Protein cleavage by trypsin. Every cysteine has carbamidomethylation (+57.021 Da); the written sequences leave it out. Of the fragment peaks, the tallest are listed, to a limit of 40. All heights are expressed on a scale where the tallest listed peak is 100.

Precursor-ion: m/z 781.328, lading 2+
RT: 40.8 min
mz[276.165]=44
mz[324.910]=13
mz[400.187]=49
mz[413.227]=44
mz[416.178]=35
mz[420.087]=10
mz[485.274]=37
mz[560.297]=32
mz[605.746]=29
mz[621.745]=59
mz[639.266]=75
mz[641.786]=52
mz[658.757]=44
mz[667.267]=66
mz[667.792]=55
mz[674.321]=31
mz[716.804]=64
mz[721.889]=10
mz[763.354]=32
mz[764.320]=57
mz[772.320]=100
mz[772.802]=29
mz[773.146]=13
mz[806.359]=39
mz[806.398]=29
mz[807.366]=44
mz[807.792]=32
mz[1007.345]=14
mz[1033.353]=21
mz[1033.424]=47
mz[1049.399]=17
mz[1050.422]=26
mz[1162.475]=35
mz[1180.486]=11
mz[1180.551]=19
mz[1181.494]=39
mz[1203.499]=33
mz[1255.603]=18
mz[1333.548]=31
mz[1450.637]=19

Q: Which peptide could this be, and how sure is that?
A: EVGNLY[Phospho]DMFHTR
Chance of being right: 0.99

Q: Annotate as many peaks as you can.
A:
ion	m/z
parent-H2O++	772.32
y10++	667.27
y11++	716.80
b4	400.19
y3	413.23
y10-NH3++	658.76
y2	276.17
y6	806.36
y8	1162.48
int. MFH	416.18
y4	560.30
y10	1333.55
y5-NH3	674.32
parent-NH3++	772.80
y7	1049.40